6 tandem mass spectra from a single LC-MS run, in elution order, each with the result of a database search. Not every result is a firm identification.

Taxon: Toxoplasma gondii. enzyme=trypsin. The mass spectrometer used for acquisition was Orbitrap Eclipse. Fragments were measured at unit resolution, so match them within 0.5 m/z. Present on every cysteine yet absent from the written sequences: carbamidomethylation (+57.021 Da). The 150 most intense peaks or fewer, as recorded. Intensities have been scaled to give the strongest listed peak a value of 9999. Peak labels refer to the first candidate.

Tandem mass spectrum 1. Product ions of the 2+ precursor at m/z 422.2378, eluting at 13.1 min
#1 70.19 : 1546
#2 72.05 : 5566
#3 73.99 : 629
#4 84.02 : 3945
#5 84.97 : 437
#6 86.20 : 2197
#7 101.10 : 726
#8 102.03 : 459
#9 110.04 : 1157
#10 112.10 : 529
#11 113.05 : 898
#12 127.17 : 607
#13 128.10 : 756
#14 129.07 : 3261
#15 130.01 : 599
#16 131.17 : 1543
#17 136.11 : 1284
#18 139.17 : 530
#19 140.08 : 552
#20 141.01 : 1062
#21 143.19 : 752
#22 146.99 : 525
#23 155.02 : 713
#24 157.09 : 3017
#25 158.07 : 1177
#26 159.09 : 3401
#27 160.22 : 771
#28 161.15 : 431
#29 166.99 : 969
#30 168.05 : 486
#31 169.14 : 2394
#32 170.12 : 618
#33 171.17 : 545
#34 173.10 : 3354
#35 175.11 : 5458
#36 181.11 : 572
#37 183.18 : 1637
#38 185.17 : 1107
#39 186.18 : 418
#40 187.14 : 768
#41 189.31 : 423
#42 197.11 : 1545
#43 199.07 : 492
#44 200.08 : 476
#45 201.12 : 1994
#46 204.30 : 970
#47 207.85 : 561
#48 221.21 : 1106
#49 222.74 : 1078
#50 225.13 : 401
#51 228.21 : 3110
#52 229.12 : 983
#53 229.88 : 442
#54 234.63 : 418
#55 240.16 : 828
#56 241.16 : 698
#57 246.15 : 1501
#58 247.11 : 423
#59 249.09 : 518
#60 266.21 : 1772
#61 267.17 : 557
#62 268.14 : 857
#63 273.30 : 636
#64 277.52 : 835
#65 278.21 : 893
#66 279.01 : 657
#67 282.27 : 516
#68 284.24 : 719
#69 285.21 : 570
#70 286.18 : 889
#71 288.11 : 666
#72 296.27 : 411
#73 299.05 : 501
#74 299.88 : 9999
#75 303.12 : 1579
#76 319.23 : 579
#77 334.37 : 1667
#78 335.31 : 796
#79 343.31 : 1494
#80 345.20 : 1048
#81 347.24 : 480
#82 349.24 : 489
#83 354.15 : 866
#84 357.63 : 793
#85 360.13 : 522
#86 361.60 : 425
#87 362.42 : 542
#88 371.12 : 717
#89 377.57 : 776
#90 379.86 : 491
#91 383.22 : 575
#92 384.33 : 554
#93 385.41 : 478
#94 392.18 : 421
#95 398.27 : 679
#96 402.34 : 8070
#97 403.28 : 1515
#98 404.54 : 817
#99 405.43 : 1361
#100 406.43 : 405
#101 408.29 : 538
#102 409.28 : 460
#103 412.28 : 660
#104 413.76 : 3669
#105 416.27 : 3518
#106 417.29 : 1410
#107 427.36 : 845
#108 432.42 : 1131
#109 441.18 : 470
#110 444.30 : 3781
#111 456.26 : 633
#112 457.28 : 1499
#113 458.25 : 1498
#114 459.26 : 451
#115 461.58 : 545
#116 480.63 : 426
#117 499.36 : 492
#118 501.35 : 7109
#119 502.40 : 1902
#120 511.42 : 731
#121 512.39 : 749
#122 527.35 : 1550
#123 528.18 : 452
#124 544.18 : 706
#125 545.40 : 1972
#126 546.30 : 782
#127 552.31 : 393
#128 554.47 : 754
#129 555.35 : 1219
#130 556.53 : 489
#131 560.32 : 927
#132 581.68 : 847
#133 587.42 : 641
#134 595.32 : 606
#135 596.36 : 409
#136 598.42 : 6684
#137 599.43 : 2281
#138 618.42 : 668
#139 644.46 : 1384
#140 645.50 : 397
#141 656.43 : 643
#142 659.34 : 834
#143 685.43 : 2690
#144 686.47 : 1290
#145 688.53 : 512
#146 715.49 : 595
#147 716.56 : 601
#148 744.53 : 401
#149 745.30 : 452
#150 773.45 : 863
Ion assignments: {"175.11": "y1 +R", "303.12": "y2 +Q", "402.34": "y3 +V", "501.35": "y4 +V", "598.42": "y5 +P", "299.88": "y5²⁺", "685.43": "y6 +S", "159.09": "b2 +AS", "246.15": "b3 +S", "157.09": "y1-H2O", "286.18": "y2-NH3", "141.01": "b2-H2O", "228.21": "b3-H2O", "131.17": "a2", "343.31": "y6²⁺ or b4", "70.19": "imm P", "72.05": "imm V", "403.28": "y3 iso1", "502.40": "y4 iso1", "599.43": "y5 iso1", "686.47": "y6 iso1"}
Best candidate: ASSPVVQR [0.95]
Modified residues: none | Theoretical neutral mass: 842.4610 Da | Protein match: Transmembrane protein (TGME49_311230, A0A125YPQ0) | Residues: 2506-2513

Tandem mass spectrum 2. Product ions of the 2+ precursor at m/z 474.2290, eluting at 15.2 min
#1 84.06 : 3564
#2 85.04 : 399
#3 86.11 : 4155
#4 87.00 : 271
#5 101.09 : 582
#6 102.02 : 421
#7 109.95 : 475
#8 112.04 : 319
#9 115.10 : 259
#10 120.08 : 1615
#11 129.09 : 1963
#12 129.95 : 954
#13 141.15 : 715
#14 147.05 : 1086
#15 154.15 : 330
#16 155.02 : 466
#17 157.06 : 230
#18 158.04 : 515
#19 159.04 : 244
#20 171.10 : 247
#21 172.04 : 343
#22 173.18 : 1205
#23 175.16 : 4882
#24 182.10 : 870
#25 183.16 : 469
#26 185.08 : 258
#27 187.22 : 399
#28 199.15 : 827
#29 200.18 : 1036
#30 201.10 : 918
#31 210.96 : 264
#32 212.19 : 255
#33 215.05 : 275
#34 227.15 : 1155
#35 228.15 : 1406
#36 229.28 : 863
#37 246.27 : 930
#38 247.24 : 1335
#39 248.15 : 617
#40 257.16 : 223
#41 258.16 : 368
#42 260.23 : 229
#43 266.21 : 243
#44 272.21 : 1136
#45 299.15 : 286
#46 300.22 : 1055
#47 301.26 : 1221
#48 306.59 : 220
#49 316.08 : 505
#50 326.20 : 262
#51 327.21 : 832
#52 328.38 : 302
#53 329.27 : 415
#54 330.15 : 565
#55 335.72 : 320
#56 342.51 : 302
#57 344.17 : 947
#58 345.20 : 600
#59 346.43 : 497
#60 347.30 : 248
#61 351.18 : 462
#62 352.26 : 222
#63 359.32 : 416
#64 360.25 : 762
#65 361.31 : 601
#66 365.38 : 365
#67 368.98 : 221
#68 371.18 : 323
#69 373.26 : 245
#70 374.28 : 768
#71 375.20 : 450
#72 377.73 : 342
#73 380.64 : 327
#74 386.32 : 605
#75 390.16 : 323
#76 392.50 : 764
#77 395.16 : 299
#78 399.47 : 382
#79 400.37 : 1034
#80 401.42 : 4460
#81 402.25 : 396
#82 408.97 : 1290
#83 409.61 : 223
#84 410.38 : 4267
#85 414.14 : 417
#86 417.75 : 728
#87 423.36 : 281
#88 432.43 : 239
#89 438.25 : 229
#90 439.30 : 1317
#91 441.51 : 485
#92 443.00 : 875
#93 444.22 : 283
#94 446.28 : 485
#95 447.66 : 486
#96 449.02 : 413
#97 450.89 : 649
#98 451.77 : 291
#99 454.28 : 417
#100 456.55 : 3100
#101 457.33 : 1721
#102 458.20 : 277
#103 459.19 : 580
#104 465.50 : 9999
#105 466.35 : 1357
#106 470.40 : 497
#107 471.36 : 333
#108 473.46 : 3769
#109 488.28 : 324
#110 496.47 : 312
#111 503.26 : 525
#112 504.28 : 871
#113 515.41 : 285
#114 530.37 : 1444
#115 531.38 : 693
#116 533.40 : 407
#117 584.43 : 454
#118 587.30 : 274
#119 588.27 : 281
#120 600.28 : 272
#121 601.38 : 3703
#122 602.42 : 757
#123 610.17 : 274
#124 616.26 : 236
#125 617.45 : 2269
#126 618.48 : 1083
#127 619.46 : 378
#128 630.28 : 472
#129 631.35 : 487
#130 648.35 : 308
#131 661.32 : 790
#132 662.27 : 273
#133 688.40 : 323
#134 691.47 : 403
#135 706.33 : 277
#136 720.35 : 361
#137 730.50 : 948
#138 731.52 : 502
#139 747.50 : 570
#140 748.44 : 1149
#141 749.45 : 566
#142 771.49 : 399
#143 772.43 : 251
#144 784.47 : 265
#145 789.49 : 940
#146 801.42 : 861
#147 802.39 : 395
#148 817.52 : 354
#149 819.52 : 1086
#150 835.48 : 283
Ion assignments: nothing assigned
Best candidate: no confident match

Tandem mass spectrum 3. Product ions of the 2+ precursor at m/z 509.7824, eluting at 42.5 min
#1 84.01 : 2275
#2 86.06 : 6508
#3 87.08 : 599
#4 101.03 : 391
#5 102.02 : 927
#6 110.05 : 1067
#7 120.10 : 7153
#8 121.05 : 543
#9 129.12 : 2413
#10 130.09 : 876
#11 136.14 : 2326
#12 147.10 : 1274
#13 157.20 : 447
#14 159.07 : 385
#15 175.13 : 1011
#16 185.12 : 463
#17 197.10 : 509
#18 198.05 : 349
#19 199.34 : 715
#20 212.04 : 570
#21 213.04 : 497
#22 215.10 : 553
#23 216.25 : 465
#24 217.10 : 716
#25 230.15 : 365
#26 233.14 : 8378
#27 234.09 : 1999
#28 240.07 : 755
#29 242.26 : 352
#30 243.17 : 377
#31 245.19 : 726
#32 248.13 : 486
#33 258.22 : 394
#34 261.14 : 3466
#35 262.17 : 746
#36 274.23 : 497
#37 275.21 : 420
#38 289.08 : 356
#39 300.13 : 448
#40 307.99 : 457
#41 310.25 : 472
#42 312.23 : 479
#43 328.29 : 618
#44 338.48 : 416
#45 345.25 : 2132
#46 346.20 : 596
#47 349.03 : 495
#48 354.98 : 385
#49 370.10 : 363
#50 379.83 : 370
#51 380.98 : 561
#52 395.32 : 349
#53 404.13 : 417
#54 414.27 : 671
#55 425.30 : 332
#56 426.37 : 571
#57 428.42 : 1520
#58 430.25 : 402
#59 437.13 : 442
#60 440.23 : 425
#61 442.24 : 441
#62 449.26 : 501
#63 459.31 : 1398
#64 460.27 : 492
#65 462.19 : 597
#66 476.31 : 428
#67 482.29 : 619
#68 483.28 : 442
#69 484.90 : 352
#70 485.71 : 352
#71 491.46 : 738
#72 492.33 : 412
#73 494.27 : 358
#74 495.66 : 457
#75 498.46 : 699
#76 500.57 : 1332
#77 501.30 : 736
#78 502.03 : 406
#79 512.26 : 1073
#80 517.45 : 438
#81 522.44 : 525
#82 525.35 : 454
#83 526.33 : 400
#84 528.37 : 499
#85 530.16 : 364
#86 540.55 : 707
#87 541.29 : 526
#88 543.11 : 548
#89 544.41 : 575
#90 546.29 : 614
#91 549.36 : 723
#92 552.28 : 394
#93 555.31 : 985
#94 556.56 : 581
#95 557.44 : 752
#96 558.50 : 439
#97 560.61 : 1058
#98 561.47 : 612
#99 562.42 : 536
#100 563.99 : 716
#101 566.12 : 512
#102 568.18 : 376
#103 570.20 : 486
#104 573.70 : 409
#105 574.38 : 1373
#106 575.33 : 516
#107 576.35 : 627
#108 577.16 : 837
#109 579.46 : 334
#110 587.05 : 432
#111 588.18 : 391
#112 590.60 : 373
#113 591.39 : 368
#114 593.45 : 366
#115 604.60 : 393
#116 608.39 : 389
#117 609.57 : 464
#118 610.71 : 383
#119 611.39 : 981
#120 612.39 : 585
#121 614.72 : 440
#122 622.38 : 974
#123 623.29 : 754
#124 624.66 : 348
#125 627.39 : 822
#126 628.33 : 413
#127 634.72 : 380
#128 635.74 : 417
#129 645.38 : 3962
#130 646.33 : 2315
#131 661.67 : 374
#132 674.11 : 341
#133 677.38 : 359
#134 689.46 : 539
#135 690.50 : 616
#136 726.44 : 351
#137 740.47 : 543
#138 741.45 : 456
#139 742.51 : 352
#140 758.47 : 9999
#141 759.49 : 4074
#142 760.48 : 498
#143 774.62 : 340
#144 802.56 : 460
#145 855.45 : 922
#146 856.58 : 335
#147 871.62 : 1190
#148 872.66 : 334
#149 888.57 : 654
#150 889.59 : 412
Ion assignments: {"147.10": "y1 +K", "248.13": "y2 +T", "345.25": "y3 +P", "459.31": "y4 +N", "574.38": "y5 +D", "645.38": "y6 +A", "758.47": "y7 +L", "871.62": "y8 +L", "261.14": "b2 +FL", "129.12": "y1-H2O", "627.39": "y6-H2O", "740.47": "y7-H2O", "243.17": "b2-H2O", "855.45": "b8-NH3", "233.14": "a2", "86.06": "imm L/I", "460.27": "y4 iso1", "575.33": "y5 iso1", "759.49": "y7 iso1", "856.58": "b8-NH3 iso1", "872.66": "y8 iso1"}
Best candidate: FLLADNPTK [0.99]
Modified residues: none | Theoretical neutral mass: 1017.5495 Da | Protein match: Uncharacterized protein (TGME49_267090, S8GGK0) | Residues: 299-307

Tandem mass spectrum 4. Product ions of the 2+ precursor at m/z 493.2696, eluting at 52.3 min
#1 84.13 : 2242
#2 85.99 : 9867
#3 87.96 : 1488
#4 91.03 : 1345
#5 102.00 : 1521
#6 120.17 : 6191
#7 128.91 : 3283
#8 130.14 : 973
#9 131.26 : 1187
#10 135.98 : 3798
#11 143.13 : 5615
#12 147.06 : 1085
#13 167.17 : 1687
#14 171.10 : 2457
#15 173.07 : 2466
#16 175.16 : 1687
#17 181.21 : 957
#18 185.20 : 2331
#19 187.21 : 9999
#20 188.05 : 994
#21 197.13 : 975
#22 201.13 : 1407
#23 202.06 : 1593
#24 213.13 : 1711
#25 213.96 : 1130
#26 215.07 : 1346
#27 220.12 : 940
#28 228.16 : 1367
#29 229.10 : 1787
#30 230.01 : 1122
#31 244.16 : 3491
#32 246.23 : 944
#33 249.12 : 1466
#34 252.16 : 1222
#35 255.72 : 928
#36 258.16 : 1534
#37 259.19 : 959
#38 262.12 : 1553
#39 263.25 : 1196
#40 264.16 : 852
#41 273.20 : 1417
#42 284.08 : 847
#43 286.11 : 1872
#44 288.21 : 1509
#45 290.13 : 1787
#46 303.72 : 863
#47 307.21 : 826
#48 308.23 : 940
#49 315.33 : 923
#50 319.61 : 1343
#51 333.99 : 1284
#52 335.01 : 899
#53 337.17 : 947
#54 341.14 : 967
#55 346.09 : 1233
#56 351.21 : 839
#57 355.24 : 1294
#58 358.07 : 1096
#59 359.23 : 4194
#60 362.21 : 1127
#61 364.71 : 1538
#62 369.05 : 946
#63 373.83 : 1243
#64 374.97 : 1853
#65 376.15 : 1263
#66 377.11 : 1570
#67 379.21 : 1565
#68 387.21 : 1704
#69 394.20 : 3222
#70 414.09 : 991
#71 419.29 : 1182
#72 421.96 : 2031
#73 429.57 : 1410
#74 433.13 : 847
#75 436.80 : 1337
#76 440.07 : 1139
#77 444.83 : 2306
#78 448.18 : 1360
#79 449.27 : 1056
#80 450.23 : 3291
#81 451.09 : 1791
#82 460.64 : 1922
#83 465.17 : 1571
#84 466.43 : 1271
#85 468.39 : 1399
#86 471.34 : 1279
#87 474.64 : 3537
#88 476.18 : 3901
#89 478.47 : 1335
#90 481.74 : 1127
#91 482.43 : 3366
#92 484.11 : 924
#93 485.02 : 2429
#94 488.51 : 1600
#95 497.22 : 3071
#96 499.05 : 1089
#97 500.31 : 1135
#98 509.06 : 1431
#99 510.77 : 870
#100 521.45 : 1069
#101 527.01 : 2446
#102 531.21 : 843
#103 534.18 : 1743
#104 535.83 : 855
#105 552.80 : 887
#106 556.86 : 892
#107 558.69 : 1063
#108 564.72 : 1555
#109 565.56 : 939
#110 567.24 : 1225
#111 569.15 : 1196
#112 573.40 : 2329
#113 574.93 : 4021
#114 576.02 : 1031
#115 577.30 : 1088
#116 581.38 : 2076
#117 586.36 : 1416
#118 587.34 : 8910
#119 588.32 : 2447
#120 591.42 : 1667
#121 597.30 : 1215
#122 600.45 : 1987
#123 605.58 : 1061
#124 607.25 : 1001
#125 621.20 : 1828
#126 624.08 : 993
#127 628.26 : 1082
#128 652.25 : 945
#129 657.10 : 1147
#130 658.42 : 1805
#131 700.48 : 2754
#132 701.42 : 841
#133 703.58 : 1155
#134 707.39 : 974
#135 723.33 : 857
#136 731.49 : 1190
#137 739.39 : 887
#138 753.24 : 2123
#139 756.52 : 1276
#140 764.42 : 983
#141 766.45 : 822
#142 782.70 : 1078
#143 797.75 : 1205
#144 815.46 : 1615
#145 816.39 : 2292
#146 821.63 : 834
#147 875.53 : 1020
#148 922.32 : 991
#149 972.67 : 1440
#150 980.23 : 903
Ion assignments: {"175.16": "y1 +R", "359.23": "y3 +SP", "587.34": "y5 +LD", "700.48": "y6 +L", "815.46": "y7 +D", "171.10": "b2 +GI", "286.11": "b3 +D", "143.13": "a2", "258.16": "a3", "85.99": "imm L/I", "588.32": "y5 iso1", "701.42": "y6 iso1"}
Best candidate: GIDLLDSPR [0.95]
Modified residues: none | Theoretical neutral mass: 984.5240 Da | Protein match: Uncharacterized protein (TGME49_295420, A0A125YIK6) | Residues: 724-732

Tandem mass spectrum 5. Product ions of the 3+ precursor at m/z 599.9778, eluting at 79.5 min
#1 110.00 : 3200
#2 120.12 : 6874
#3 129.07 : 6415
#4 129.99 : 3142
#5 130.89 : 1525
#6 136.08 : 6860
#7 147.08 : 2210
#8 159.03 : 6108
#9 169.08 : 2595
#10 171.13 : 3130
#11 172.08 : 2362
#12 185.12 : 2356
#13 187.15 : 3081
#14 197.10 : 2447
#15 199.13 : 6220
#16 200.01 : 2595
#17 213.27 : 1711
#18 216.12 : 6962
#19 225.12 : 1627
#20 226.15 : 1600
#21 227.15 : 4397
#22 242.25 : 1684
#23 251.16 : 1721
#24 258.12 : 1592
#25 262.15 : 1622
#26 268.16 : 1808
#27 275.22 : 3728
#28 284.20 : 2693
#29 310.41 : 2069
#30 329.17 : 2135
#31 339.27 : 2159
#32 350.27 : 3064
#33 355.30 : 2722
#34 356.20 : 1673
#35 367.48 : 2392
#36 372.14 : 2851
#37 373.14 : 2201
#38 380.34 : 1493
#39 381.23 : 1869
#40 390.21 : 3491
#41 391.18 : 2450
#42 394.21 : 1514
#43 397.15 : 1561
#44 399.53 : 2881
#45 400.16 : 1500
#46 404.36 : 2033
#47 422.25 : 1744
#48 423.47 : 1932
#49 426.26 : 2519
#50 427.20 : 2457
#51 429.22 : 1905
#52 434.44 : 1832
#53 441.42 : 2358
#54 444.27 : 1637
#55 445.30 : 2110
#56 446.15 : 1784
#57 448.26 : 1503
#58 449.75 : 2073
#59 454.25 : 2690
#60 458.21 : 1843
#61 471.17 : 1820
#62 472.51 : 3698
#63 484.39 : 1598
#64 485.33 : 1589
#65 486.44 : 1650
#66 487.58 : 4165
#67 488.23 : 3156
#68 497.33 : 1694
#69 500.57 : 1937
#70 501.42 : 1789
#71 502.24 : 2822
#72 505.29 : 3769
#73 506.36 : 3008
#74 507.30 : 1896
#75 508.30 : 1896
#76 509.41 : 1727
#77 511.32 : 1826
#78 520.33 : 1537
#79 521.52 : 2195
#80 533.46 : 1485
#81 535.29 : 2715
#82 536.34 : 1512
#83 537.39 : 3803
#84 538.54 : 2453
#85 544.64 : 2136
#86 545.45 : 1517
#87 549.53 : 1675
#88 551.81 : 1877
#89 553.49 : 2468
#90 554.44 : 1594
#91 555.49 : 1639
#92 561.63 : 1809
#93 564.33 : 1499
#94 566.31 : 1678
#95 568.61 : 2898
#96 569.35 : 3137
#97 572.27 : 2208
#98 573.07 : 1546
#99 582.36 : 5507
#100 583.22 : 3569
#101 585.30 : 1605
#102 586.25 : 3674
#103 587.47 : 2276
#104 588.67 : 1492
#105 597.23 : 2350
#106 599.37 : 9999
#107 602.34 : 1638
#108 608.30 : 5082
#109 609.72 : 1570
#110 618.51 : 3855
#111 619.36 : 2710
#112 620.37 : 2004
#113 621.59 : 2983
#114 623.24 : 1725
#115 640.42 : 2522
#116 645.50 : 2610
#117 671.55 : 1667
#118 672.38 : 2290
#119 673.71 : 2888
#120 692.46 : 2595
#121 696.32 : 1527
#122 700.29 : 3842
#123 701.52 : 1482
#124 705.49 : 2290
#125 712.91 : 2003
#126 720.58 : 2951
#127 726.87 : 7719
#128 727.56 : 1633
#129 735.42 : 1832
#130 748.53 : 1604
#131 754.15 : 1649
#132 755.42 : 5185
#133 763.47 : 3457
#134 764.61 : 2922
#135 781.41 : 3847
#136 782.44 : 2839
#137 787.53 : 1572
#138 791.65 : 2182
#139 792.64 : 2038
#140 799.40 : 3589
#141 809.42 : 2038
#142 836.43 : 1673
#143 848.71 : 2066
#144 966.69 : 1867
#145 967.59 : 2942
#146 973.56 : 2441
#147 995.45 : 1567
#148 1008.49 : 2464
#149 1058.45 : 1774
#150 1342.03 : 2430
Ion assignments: nothing assigned
Best candidate: unassigned

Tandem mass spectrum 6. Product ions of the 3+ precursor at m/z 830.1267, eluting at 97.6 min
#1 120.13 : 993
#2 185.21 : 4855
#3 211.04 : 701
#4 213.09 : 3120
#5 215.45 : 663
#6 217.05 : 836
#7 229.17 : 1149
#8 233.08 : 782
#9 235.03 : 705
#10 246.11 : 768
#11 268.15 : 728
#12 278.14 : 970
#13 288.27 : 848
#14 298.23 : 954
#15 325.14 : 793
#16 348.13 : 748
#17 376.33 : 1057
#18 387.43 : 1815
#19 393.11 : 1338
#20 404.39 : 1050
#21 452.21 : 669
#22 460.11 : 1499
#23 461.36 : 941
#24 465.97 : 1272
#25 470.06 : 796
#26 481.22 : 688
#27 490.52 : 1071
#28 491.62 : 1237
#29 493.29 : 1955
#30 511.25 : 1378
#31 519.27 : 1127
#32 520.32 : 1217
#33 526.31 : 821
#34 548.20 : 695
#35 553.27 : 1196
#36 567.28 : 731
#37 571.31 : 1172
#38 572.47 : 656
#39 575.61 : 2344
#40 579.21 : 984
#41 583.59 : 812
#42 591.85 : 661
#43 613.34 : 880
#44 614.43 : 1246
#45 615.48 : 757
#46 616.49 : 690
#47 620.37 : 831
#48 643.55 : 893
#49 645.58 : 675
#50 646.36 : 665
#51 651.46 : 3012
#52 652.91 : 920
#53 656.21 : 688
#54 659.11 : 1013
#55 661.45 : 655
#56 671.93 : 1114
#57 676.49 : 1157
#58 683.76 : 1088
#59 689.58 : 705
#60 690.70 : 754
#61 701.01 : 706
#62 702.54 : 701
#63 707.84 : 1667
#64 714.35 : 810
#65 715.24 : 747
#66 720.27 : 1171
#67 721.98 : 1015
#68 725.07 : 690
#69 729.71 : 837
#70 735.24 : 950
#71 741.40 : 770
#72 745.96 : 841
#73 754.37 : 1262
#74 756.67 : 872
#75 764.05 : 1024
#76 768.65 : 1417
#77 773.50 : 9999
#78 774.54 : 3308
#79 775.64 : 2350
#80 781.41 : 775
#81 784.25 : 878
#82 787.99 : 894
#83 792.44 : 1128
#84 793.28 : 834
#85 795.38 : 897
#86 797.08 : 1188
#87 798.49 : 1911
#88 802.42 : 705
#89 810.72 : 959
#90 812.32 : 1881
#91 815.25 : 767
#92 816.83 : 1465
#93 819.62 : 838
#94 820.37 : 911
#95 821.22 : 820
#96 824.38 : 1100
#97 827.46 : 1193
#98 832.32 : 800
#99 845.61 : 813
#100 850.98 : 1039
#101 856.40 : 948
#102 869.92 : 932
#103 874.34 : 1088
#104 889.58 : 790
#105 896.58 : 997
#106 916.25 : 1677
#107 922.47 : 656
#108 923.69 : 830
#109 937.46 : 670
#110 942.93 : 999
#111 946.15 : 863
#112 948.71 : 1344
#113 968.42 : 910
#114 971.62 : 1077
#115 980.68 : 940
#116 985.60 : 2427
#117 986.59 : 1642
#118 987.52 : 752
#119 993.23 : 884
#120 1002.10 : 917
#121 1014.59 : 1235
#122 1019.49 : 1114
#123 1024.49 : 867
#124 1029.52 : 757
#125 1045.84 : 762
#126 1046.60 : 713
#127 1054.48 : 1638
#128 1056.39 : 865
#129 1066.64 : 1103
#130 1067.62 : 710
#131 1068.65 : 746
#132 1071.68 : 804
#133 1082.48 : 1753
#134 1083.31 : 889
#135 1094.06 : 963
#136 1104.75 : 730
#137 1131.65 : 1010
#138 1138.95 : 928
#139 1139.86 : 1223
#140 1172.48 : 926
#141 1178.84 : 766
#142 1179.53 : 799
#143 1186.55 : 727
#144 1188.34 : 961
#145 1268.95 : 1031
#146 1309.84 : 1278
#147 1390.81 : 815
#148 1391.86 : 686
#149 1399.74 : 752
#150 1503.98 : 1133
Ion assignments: {"579.21": "y4", "676.49": "y5 +P", "773.50": "y6 +P", "387.43": "y6²⁺", "985.60": "y8 +PD", "1138.95": "y20²⁺", "1188.34": "y21²⁺ +V", "213.09": "b2 +LV", "567.28": "b6", "1390.81": "b13", "1503.98": "b14 +I", "185.21": "a2", "298.23": "a3", "824.38": "prec-H2O³⁺", "120.13": "imm F", "774.54": "y6 iso1", "986.59": "y8 iso1", "1391.86": "b13 iso1"}
Best candidate: LVLGPSEFLSHPLIPDPPIYQR [0.95]
Modified residues: none | Theoretical neutral mass: 2487.3526 Da | Protein match: HECT-domain (Ubiquitin-transferase) domain-containing protein (TGME49_280660, S8GMU2) | Residues: 13789-13810